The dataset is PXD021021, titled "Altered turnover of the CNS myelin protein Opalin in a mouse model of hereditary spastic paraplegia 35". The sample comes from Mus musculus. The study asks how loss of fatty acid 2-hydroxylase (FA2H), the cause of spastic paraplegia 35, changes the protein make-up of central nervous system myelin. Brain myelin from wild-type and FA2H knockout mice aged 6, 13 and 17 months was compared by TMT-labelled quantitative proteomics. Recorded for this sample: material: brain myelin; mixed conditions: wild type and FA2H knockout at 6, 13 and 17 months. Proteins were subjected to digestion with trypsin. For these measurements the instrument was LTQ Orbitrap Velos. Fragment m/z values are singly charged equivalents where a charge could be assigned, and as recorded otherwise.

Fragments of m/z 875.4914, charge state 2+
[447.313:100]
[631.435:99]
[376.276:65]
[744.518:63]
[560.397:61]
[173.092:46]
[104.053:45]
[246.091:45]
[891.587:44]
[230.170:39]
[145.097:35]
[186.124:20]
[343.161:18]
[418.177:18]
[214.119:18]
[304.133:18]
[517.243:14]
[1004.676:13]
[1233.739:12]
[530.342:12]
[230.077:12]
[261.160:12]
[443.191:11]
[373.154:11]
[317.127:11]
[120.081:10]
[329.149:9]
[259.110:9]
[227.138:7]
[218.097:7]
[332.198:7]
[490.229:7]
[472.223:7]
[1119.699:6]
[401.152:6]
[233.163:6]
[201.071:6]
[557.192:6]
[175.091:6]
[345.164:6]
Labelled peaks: y1 +K(+229.16) = 376.276 | y2 +A = 447.313 | y3 +I = 560.397 | y4 +A = 631.435 | y5 +L = 744.518 | y6 +F = 891.587 | y7 +L = 1004.676 | y8 +D = 1119.699 | y9 +N = 1233.739 | b2 +TA = 173.092 | b3 +M = 304.133 | b4 +N = 418.177 | b5 +V = 517.243 | b4-NH3 = 401.152 | a2 = 145.097 | int. NV-CO = 186.124 | int. NV = 214.119 | int. MN-CO = 218.097 | int. ND = 230.077 | int. LF-CO = 233.163 | int. MN = 246.091 | int. LF = 261.160 | int. AMN = 317.127 | int. VND = 329.149 | int. FLA = 332.198 | int. NDL = 343.161 | int. NVND = 443.191 | int. NDLF = 490.229 | imm. M = 104.053 | imm. F = 120.081 | cleaved tag = 230.170
Sequences that fit:
#1 TAMNVNDLFLAIAK(+229.16): 0.99
Elemental formula: C76[13C]4H133N18[15N]O22S | Matched intensity: 93% | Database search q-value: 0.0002 | Protein: Ras-related protein Rab-5B (Rab5b, P61021) | Protein positions: 166-179 | Species: Mus musculus | Observed mass: 1748.968 Da